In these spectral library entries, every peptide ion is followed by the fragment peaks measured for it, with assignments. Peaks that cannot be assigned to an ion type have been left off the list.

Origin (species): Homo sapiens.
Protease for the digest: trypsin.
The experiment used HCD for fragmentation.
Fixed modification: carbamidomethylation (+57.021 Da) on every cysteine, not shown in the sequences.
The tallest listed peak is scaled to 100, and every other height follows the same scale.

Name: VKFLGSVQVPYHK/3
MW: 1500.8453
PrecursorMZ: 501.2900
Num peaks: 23
110.070 21 Imm-H
120.080 43 Imm-F
129.103 69 y1-H2O
147.113 8 y1
228.171 9 b2
266.162 19 y2-H2O
272.649 10 y4²⁺
284.173 31 y2
375.242 6 b3
377.701 5 y6-NH3²⁺
398.184 19 int. PYH
447.236 10 y3
526.279 10 y4-H2O
544.291 100 y4
614.373 7 b6-H2O
632.379 21 b6
637.850 5 y11²⁺
643.359 27 y5
731.450 11 b7
754.393 19 y6-NH3
771.416 12 y6
859.507 15 b8
1014.542 20 y9
Confidence: 0.99

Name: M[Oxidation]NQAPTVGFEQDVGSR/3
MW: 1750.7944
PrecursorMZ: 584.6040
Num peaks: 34
120.081 100 Imm-F
175.119 17 y1
177.102 37 int. GF-CO
201.123 11 int. TV
205.097 16 int. GF
244.092 9 int. QD
249.123 17 int. FE-CO
262.085 18 b2
262.149 10 y2
277.118 12 int. FE
302.146 6 y3-NH3
319.172 64 y3
322.161 10 y6-H2O²⁺
373.115 7 b3-NH3
390.143 37 b3
418.240 81 y4
461.180 76 b4
533.268 63 y5
641.269 28 b6-H2O
643.321 10 y6-H2O
644.299 27 y6-NH3
659.280 28 b6
661.326 98 y6
740.334 7 b7-H2O
741.318 7 b7-NH3
758.351 9 b7
772.356 25 y7-H2O
790.367 70 y7
797.357 10 b8-H2O
798.350 14 b8-NH3
815.368 25 b8
937.435 25 y8
977.434 7 y9-NH3
994.457 57 y9
Confidence: 0.99

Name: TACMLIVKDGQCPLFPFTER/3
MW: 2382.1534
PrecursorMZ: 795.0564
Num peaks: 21
101.071 13 Imm-Q
120.081 63 Imm-F
133.043 79 Imm-C(cam)
145.097 35 a2
173.091 22 b2
175.118 25 y1
333.121 32 b3
358.214 9 int. MLI
405.161 33 int. CML
464.162 12 b4
649.330 100 y5
789.386 9 b7
797.883 8 y13²⁺
798.382 10 y13²⁺ iso1
847.415 30 y14²⁺
909.472 9 y7
960.503 8 y16²⁺
960.997 11 y16²⁺ iso1
1006.536 84 y8
1166.552 11 y9
1466.641 12 y12
Confidence: 0.99